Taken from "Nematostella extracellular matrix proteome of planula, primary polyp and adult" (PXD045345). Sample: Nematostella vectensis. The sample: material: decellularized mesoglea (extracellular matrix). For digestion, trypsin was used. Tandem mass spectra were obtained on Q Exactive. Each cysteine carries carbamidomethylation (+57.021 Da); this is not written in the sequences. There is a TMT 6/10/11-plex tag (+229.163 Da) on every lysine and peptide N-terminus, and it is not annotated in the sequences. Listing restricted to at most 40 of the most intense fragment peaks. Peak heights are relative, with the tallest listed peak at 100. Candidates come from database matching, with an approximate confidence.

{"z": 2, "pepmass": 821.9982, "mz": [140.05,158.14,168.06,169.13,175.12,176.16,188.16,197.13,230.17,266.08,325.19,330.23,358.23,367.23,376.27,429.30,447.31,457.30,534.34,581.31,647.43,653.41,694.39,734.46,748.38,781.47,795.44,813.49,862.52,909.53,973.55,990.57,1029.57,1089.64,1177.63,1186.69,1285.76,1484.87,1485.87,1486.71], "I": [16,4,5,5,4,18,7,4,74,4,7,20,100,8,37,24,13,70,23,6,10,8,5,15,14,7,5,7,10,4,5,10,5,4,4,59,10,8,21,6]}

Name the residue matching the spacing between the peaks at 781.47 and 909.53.
Spacing 128.06 -> glutamine (Q), residue mass 128.06.

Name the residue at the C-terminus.
K (lysine).

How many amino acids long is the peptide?
Residues: 11.

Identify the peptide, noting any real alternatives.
{"QVPVQQSLSAK": "99%"}

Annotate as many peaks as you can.
358.23	b1
230.17	cleaved tag
457.30	b2
1186.69	y9
376.27	y1
429.30	a2
534.34	y3
330.23	a1
734.46	y5
447.31	y2
1285.76	y10
862.52	y6
990.57	y7
647.43	y4
653.41	b4
781.47	b5
325.19	internal-PVQ
813.49	parent-NH3^2
169.13	internal-VP-CO
973.55	y7-NH3
909.53	b6
197.13	internal-VP
1089.64	y8